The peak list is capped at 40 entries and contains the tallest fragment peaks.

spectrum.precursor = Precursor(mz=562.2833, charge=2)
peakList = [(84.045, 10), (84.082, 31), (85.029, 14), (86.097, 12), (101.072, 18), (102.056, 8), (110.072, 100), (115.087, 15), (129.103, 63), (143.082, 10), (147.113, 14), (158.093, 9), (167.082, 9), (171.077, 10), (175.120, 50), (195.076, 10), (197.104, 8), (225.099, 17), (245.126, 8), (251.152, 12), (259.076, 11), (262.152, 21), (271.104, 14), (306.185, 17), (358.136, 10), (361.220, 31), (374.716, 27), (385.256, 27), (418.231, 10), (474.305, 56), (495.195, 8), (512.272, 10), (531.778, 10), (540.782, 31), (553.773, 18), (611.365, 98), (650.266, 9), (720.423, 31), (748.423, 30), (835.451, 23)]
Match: [Carbamyl]-GSTSHHLVSR, almost certain
Modified residues: carbamylation on the N-terminus
Calculated mass: 1122.5530 Da
Error: -0.9 ppm
Explained intensity: 65%
Cleavages seen: 8 of 9
Organism: Homo sapiens
Neutral mass: 1122.552 Da
Residues the ladder does not order: S2-T3
Peaks accounted for:
Imm-H 110.07
y5 611.37
y4 474.31
y1 175.12
y3 361.22
y6 748.42
y6^2 374.72
y7 835.45
y2 262.15
prec-NH3^2 553.77
internal SH 225.10
y5^2 306.19
b3-H2O 271.10
internal HL 251.15
Imm-L/I 86.10
y9^2 512.27
y7^2 418.23
b4-H2O 358.14
y1-NH3 158.09
b6 650.27
internal SH-CO 197.10
y2-NH3 245.13
b5-H2O 495.20

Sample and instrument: The specimen is from Homo sapiens. Sample details: material: lung tissue; clinical group: lung squamous cell carcinoma tumor; method: label-free LC-MS/MS, Q Exactive, basic reversed-phase fractionation; fraction: bRPLC fraction 03. Protease used: trypsin. The technique used to fragment the peptides was HCD.